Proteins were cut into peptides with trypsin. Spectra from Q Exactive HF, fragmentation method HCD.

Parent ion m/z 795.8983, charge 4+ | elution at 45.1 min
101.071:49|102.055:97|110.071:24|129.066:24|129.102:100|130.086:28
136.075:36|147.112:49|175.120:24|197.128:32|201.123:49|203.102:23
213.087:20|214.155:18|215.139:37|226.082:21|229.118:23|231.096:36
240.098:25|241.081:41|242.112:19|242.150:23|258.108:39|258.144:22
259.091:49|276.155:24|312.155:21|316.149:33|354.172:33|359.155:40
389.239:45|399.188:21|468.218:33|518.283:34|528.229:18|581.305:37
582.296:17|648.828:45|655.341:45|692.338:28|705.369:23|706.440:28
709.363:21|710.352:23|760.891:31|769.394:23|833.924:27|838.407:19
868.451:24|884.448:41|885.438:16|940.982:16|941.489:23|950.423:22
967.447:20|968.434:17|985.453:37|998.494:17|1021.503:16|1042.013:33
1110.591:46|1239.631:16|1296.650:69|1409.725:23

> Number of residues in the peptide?
Number of residues: 28.

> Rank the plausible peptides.
  ENKNLQEEISDLTEQLGEGGKNVHELEK	firm

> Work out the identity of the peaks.
129.102 y1-H2O | 102.055 a1 | 1296.650 y12 | 101.071 imm. Q | 259.091 int. EE | 201.123 int. IS | 147.112 y1 | 1110.591 y10 | 389.239 y3 | 655.341 y5 | 648.828 y12²⁺ | 884.448 y16²⁺ | 241.081 int. EE-H2O | 359.155 int. TEQ | 258.108 int. QE | 581.305 b5-H2O | 985.453 b8 | 215.139 int. LT | 231.096 int. TE | 518.283 y4 | 316.149 int. ISD | 468.218 b4-H2O | 1042.013 y19²⁺ | 354.172 b3-H2O | 197.128 int. LT-H2O | 760.891 y14-NH3²⁺ | 130.086 y1-NH3 | 833.924 y15²⁺ | 240.098 int. QE-H2O | 110.071 imm. H | 868.451 y7 | 276.155 y2 | 769.394 y14²⁺ | 1409.725 y13 | 229.118 int. DL | 203.102 int. TE-CO | 705.369 y13²⁺ | 941.489 y17²⁺ M+1 | 242.150 int. LQ | 710.352 b6-NH3 | 258.144 y2-H2O | 709.363 b6-H2O | 226.082 b2-H2O | 213.087 int. TE-H2O | 967.447 b8-H2O | 838.407 b7-H2O | 214.155 int. LQ-CO | 998.494 y18²⁺ | 968.434 b8-NH3 | 582.296 b5-NH3 | 1239.631 y11 | 940.982 y17²⁺

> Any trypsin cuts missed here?
No cut occurred after K3 and K21, so the count is 2.

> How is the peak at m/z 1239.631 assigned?
That's y11 at m/z 1239.631, in other words the last 11 residues (EGGKNVHELEK), charge 1+.

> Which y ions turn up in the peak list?
y1, y2, y3, y4, y5, y7, y10, y11, y12, y13, y14, y15, y16, y17, y18 and y19.

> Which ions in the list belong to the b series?
b8.